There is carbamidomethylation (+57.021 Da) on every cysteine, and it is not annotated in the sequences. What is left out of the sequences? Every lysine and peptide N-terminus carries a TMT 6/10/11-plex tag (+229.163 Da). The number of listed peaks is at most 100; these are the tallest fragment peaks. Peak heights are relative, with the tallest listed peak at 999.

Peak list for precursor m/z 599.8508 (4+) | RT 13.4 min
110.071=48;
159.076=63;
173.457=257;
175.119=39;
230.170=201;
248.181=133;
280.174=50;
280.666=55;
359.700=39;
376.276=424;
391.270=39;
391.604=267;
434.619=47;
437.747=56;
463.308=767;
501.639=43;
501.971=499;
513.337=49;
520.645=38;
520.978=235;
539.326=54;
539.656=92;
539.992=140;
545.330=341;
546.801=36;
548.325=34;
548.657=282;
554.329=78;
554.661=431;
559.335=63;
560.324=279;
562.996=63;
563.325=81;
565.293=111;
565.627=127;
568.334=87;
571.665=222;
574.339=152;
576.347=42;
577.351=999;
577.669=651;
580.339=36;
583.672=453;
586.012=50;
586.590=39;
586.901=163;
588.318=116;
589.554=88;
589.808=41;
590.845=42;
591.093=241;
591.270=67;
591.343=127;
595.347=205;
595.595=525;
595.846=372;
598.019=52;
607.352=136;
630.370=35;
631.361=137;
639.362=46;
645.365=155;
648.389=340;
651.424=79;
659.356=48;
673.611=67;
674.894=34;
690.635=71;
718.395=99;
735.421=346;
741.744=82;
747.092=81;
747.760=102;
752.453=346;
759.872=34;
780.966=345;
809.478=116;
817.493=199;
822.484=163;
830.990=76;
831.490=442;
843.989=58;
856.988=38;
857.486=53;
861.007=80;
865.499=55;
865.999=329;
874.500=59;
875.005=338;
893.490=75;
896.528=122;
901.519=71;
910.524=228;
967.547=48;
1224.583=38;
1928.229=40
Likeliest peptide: KKIDESDGTSANSK
Est. probability: 0.99
PTMs: only the fixed ones; Calculated monoisotopic mass: 2395.3730 Da; Intensity explained: 63%; Bond coverage: 9 of 13; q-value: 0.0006; From protein: Cylicin-1 (CYLC1, P35663); Organism: Homo sapiens; Observed mass: 2395.374 Da
Marked peaks: 577.35 (y3), 463.31 (y2), 595.60 (p-NH3++++), 501.97 (b7+++), 583.67 (b10+++), 831.49 (b9++), 554.66 (b9+++), 376.28 (y1), 595.85 (p-NH3++++ M+1), 735.42 (y5), 752.45 (b7++), 780.97 (b8++), 648.39 (y4), 875.01 (b10++), 866.00 (b10-H2O++), 560.32 (y3-NH3), 391.60 (b4+++), 520.98 (b8+++), 910.52 (b11++), 595.35 (p-H2O++++), 230.17 (cleaved tag), 822.48 (b9-H2O++), 586.90 (b4++), 645.37 (b12+++), 631.36 (y4-NH3), 607.35 (b11+++), 718.40 (y5-NH3), 651.42 (b5++), 893.49 (y7), 901.52 (b11-H2O++), 159.08 (internal-GT), 280.67 (y3-NH3++), 280.17 (y3-H2O++), 967.55 (b12++), 434.62 (b5+++), 359.70 (y5-NH3++), 1224.58 (y10)

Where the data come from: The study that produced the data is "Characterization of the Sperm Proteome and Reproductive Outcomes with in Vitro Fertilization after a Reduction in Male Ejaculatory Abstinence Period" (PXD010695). Sampled organism(s): Homo sapiens. Sample conditions: material: sperm from semen; clinical group: normal. Protein digestion was performed with trypsin. The spectra come from Orbitrap Fusion, and fragmentation was by HCD.